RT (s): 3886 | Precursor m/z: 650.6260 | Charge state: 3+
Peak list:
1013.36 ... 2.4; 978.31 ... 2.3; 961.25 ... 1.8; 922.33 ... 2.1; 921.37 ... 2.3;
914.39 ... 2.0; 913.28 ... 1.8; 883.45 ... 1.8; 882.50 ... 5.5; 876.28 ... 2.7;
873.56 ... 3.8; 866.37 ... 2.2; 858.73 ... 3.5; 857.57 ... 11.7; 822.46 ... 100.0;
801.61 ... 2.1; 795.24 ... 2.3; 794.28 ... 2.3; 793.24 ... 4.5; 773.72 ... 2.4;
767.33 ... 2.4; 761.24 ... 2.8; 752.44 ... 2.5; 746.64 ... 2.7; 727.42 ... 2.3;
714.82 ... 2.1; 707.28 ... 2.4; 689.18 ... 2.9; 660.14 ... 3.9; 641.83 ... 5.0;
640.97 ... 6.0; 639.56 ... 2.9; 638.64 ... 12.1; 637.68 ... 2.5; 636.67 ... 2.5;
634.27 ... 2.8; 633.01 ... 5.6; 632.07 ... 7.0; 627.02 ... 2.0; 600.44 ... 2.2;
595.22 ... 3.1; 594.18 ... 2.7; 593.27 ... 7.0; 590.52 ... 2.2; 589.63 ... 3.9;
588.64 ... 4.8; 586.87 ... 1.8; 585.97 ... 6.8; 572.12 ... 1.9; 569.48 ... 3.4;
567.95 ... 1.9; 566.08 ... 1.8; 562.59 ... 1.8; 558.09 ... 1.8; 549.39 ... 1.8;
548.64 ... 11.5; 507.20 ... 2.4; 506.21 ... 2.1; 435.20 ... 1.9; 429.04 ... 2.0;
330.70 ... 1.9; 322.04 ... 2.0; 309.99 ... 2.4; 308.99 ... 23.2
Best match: SMSYYETVLDTPEMQR (prob. 90%)
Modifications: none; Calculated monoisotopic mass: 1948.8547 Da; Mass error: +0.8 ppm; Bond coverage: 5 of 15; Order not shown by the fragments: S1-M2, E6-V8, D10-R16
Peak identities: b5 at 632.07; y13^2 at 822.46; y14-H2O^2 at 857.57; y14^2 at 866.37; y7 at 876.28; b8 at 961.25

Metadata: For digestion, trypsin was used. The method of fragmentation was CID. Fragment m/z values are accurate only to about 0.5.